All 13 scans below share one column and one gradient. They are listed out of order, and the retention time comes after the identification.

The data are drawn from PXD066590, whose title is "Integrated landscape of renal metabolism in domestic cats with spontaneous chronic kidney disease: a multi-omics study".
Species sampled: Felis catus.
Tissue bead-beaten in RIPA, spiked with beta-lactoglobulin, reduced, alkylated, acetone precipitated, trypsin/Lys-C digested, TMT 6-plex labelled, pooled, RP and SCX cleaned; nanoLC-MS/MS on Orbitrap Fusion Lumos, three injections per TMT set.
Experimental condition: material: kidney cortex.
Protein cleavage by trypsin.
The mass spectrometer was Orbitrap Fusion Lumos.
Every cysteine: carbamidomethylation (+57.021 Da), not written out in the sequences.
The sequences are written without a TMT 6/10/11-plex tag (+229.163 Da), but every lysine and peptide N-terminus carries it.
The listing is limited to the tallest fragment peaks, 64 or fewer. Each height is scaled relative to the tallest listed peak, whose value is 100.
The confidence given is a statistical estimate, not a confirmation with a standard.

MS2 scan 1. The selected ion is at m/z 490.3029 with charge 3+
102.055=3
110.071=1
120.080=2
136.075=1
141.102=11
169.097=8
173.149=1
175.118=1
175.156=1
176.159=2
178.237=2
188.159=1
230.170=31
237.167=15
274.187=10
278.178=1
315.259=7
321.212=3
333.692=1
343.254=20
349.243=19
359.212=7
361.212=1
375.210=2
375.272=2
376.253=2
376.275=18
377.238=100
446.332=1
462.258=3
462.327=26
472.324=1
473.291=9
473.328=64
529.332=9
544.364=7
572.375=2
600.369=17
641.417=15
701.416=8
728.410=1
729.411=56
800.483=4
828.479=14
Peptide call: IWAEVPAPK (confident)
Identified fragments: imm(E) = 102.055, PA-CO internal = 141.102, PA internal = 169.097, whole tag = 230.170, y2^2+ = 237.167, a1 = 315.259, y4^2+ = 321.212, b1 = 343.254, y1 = 376.275, y2 = 473.328, b2 = 529.332, y3 = 544.364, a3 = 572.375, b3 = 600.369, y4 = 641.417, a4 = 701.416, b4 = 729.411, a5 = 800.483, b5 = 828.479
Eluted at 118.0 min

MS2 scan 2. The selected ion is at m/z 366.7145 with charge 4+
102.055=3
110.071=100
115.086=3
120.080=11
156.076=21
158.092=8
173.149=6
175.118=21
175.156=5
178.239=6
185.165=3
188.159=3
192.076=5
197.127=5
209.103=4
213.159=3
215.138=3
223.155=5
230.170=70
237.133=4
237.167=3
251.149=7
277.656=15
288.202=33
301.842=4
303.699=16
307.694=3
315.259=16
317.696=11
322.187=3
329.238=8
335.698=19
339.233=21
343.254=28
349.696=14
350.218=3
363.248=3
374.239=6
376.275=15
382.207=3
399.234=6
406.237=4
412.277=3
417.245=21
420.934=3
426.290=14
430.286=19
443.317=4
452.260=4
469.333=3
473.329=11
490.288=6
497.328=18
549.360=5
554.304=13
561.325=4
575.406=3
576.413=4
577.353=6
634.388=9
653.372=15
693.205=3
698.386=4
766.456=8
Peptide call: IM[+15.9949]AHLVHELR (confident)
Identified fragments: imm(E) = 102.055, imm(H) = 110.071, y1-NH3 = 158.092, y1 = 175.118, LV-CO internal = 185.165, AH internal = 209.103, LV internal = 213.159, HL-CO internal = 223.155, whole tag = 230.170, VH internal = 237.133, HL internal = 251.149, y4^2+ = 277.656, y2 = 288.202, y7^3+ = 301.842, a1 = 315.259, AHL internal = 322.187, b1 = 343.254, b4^2+ = 349.696, HLV internal = 350.218, y3-H2O = 399.234, b5^2+ = 406.237, y3 = 417.245, b2-CH4SO = 426.290, y7^2+ = 452.260, b2 = 490.288, b3-CH4SO = 497.328, y4 = 554.304, b3 = 561.325, b4-CH4SO = 634.388, y5 = 653.372, b4 = 698.386, y6 = 766.456
Eluted at 30.8 min

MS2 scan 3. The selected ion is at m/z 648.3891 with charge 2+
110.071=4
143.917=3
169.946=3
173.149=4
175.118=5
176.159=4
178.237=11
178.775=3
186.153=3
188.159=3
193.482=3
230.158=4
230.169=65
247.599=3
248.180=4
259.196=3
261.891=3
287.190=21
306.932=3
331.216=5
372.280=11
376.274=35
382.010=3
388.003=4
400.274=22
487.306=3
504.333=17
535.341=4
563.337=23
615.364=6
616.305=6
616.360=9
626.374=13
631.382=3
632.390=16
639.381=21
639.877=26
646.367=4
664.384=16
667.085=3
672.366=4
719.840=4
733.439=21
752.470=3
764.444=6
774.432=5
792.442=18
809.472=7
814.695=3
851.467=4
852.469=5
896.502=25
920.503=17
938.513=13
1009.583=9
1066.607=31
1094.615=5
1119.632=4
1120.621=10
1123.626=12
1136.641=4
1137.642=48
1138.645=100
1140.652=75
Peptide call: GLYTQQK (confident)
Identified fragments: whole tag = 230.169, a1 = 259.196, b1 = 287.190, a2 = 372.280, y1 = 376.274, b2 = 400.274, y2-NH3 = 487.306, y2 = 504.333, a3 = 535.341, b3 = 563.337, y3-NH3 = 615.364, y3 = 632.390, p-H2O^2+ = 639.381, p-NH3^2+ = 639.877, b4 = 664.384, y4 = 733.439, a5 = 764.444, b5-H2O = 774.432, b5 = 792.442, y5 = 896.502, b6 = 920.503, y6 = 1009.583
Eluted at 32.4 min

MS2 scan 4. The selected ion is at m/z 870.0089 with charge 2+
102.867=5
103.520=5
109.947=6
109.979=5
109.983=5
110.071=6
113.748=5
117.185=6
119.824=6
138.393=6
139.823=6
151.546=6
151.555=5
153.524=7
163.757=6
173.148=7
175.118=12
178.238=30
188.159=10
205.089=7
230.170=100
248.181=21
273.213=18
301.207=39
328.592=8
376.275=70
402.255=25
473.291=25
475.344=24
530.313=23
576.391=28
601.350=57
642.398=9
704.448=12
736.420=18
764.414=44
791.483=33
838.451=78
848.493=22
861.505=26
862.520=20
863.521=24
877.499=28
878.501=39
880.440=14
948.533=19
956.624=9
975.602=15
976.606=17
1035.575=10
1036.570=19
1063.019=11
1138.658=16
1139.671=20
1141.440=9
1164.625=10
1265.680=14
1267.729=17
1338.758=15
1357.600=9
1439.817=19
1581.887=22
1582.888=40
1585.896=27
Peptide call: ATAGAYIASQTVK (confident)
Identified fragments: whole tag = 230.170, a1 = 273.213, b1 = 301.207, y1 = 376.275, b2 = 402.255, b3 = 473.291, y2 = 475.344, b4 = 530.313, y3 = 576.391, b5 = 601.350, y4 = 704.448, a6 = 736.420, b6 = 764.414, y5 = 791.483, y6 = 862.520, b7 = 877.499, b8 = 948.533, y7 = 975.602, y7 13C = 976.606, b9 = 1035.575, y8 = 1138.658, y8 13C = 1139.671
Eluted at 68.5 min

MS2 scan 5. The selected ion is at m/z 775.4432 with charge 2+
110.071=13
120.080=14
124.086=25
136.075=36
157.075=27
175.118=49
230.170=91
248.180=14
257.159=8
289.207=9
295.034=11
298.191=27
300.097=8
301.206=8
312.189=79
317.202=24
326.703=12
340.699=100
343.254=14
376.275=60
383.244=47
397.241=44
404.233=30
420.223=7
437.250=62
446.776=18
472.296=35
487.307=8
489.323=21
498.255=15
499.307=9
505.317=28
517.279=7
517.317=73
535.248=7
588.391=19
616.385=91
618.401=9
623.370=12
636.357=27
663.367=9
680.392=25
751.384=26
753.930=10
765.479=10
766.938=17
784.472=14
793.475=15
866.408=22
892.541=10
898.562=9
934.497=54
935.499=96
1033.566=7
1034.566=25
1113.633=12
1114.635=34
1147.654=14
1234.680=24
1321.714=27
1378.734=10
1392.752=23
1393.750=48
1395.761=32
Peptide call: SSLVPALTDYVR (confident)
Identified fragments: imm(Y) = 136.075, y1 = 175.118, whole tag = 230.170, y2-NH3 = 257.159, a1 = 289.207, b1 = 317.202, SLVP internal = 397.241, b2 = 404.233, y3-NH3 = 420.223, y3 = 437.250, a3 = 489.323, PALTD internal = 498.255, b3-H2O = 499.307, b3 = 517.317, y4-NH3 = 535.248, a4 = 588.391, b4 = 616.385, b6 = 784.472, y8 = 934.497, y9 = 1033.566, b9 = 1113.633
Eluted at 130.1 min

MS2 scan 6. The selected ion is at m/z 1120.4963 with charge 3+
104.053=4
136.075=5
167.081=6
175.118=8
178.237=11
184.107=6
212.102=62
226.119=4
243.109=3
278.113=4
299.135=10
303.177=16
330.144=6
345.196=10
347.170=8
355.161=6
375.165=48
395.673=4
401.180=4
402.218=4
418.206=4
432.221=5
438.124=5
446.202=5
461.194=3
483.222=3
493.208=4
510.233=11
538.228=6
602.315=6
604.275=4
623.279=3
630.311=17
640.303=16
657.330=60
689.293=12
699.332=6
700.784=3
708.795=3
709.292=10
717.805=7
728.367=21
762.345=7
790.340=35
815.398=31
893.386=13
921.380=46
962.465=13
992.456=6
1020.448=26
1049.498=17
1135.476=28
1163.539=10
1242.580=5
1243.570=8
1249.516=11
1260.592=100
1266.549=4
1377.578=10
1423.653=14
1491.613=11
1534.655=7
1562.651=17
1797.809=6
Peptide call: DGPMCMVDNQGGAPNYYPNSFSAPQEQR (confident)
Identified fragments: imm(M) = 104.053, imm(Y) = 136.075, y1 = 175.118, PN-CO internal = 184.107, PN internal = 212.102, PQ internal = 226.119, NQ internal = 243.109, NY internal = 278.113, PNS internal = 299.135, y2 = 303.177, b1 = 345.196, PQE internal = 355.161, PNY internal = 375.165, b2 = 402.218, y3 = 432.221, APNY internal = 446.202, PQEQ internal = 483.222, PNYY internal = 538.228, a4 = 602.315, PNSFSA internal = 604.275, b4 = 630.311, y5-NH3 = 640.303, y5 = 657.330, y6 = 728.367, a5 = 762.345, b5 = 790.340, y7 = 815.398, a6 = 893.386, b6 = 921.380, y8 = 962.465, a7 = 992.456, b7 = 1020.448, y9 = 1049.498, b8 = 1135.476, y10 = 1163.539, y11-H2O = 1242.580, y11-NH3 = 1243.570, b9 = 1249.516, y11 = 1260.592, b10 = 1377.578, y12 = 1423.653, b12 = 1491.613, a13 = 1534.655, b13 = 1562.651, y15 = 1797.809
Eluted at 123.1 min

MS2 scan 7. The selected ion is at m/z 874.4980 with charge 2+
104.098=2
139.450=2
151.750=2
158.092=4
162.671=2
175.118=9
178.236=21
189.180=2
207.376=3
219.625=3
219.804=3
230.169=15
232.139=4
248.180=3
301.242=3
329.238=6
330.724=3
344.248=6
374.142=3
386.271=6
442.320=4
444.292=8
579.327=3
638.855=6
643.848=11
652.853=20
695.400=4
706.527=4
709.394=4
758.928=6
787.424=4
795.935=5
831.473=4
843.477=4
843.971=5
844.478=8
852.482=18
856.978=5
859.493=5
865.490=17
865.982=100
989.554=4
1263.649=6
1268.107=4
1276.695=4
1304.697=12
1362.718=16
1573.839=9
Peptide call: RVGSSATTVSEIVGR (confident)
Identified fragments: y1-NH3 = 158.092, y1 = 175.118, whole tag = 230.169, y2 = 232.139, b1 = 386.271, y4 = 444.292, b10-H2O^2+ = 579.327, b11-H2O^2+ = 643.848, b11^2+ = 652.853, b12^2+ = 709.394, b13^2+ = 758.928, p-H2O^2+ = 865.490, p-NH3^2+ = 865.982, b8 = 989.554, y13 = 1263.649, a11 = 1276.695, b11 = 1304.697, y14 = 1362.718
Eluted at 38.8 min

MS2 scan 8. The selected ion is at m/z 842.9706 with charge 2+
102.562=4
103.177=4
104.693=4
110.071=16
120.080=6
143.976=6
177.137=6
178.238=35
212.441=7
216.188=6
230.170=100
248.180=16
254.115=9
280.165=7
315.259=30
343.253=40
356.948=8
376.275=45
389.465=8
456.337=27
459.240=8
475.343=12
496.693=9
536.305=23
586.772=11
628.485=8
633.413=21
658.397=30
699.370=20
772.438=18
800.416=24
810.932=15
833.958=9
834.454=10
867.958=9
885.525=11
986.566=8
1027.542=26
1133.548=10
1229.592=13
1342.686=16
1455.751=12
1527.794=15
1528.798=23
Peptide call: IISDNLTYCK (confident)
Identified fragments: whole tag = 230.170, a1 = 315.259, b1 = 343.253, y1 = 376.275, b2 = 456.337, y2 = 536.305, b4 = 658.397, y3 = 699.370, b5 = 772.438, y4 = 800.416, p-H2O^2+ = 833.958, p-NH3^2+ = 834.454, b6 = 885.525, b7 = 986.566, y6 = 1027.542, y8 = 1229.592, y9 = 1342.686
Eluted at 106.4 min

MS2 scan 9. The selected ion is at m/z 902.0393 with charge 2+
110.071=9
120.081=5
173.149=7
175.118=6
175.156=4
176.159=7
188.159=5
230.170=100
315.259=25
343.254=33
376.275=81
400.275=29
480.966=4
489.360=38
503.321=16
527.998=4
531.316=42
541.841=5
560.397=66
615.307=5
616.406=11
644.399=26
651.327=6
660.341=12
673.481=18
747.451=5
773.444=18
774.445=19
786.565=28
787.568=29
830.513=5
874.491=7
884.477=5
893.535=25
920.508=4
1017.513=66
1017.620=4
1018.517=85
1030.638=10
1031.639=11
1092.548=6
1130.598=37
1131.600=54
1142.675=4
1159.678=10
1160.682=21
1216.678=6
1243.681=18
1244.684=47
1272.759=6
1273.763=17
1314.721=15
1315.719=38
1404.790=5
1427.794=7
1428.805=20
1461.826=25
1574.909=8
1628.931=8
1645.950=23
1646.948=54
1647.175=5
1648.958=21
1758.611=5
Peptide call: LGMLEEDLIALK (confident)
Identified fragments: whole tag = 230.170, a1 = 315.259, b1 = 343.254, y1 = 376.275, b2 = 400.275, y2 = 489.360, a3 = 503.321, b3 = 531.316, y3 = 560.397, a4 = 616.406, b4 = 644.399, y4 = 673.481, b5 = 773.444, y5 = 786.565, b6-H2O = 884.477, b7 = 1017.513, y7 = 1030.638, y7 13C = 1031.639, b8 = 1130.598, y8 = 1159.678, b9 = 1243.681, y9 = 1272.759, b10 = 1314.721, b11 = 1427.794
Eluted at 155.9 min

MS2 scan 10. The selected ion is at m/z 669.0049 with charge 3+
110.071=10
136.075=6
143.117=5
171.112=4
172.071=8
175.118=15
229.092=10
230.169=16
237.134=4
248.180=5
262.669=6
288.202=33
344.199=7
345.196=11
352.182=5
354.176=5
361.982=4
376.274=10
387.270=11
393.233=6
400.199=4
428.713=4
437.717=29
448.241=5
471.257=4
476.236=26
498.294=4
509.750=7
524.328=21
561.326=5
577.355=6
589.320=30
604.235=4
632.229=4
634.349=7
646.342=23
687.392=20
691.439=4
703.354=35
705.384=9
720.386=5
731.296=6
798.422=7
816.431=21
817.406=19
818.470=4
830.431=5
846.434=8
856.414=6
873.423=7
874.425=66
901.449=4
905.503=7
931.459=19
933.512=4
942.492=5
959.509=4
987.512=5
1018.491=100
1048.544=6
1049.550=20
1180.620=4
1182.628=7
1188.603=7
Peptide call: DMLGGNGISDEYHVIR (confident)
Identified fragments: imm(H) = 110.071, imm(Y) = 136.075, LG-CO internal = 143.117, LG internal = 171.112, GN internal = 172.071, y1 = 175.118, GGN internal = 229.092, whole tag = 230.169, HV internal = 237.134, y4^2+ = 262.669, y2 = 288.202, y5^2+ = 344.199, b1 = 345.196, y3 = 387.270, YHV internal = 400.199, a2 = 448.241, b2 = 476.236, y8^2+ = 509.750, y4 = 524.328, a3 = 561.326, b3 = 589.320, b4 = 646.342, y5 = 687.392, y6-H2O = 798.422, y6 = 816.431, b6 = 817.406, a7 = 846.434, b7-H2O = 856.414, b7 = 874.425, y7 = 931.459, a8 = 959.509, b8 = 987.512, y8 = 1018.491, y10 = 1188.603
Eluted at 94.5 min

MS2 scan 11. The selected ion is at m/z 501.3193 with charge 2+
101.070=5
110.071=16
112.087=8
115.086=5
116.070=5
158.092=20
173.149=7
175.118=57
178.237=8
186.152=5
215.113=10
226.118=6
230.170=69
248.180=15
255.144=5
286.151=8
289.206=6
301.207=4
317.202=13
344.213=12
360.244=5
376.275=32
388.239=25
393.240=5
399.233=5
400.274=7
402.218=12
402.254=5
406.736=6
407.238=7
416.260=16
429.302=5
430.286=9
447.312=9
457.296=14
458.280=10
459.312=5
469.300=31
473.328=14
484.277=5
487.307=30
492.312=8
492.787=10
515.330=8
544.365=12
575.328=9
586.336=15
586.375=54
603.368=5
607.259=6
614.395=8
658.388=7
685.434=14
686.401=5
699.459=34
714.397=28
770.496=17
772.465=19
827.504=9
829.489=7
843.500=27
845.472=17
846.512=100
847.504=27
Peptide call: SAVVLAGR (confident)
Identified fragments: imm(R-NH3) = 112.087, y1-NH3 = 158.092, y1 = 175.118, y2-NH3 = 215.113, whole tag = 230.170, y3-NH3 = 286.151, a1 = 289.206, b1 = 317.202, a2 = 360.244, b2 = 388.239, y4-NH3 = 399.233, y4 = 416.260, a3 = 459.312, b3-H2O = 469.300, b3 = 487.307, p-H2O^2+ = 492.312, y5 = 515.330, b4 = 586.375, y6 = 614.395, y7 = 685.434, b5 = 699.459, b6 = 770.496
Eluted at 32.8 min

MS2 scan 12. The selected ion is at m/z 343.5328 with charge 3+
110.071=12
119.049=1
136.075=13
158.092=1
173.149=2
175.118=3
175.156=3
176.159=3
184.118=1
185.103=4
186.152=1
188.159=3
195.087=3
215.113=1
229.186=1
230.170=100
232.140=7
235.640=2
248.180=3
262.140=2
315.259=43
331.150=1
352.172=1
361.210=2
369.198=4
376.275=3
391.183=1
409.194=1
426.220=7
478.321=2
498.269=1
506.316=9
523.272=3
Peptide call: IYPGHGR (confident)
Identified fragments: imm(H) = 110.071, imm(Y) = 136.075, y1-NH3 = 158.092, y1 = 175.118, y3^2+ = 185.103, GH internal = 195.087, y2-NH3 = 215.113, whole tag = 230.170, y2 = 232.140, y5^2+ = 262.140, a1 = 315.259, y3-NH3 = 352.172, y3 = 369.198, y4-NH3 = 409.194, y4 = 426.220, a2 = 478.321, b2 = 506.316, y5 = 523.272
Eluted at 21.4 min

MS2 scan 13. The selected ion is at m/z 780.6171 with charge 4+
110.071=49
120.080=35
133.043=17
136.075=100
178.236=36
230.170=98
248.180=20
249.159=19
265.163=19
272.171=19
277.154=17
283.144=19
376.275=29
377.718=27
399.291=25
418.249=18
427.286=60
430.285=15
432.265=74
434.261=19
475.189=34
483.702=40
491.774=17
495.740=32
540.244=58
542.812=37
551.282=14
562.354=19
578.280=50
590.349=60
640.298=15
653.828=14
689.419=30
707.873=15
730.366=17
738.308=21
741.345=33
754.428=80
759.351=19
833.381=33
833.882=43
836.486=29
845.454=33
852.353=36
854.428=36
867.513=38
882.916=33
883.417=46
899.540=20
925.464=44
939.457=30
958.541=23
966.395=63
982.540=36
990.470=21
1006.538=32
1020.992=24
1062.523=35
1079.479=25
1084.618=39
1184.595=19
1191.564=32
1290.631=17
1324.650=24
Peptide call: STCCNNLYLVTNCVEHALTACHPR (confident)
Identified fragments: imm(H) = 110.071, imm(C(cam)) = 133.043, imm(Y) = 136.075, whole tag = 230.170, y2 = 272.171, b2 = 418.249, b3 = 578.280, y5 = 640.298, b4 = 738.308, y6 = 741.345, y14^2+ = 833.381, y14^2+ 13C = 833.882, b5 = 852.353, y7 = 854.428, y15^2+ = 882.916, y15^2+ 13C = 883.417, y8 = 925.464, y16^2+ = 939.457, b6 = 966.395, y17^2+ = 1020.992, y9 = 1062.523, b7 = 1079.479, y10 = 1191.564, y11 = 1290.631
Eluted at 126.0 min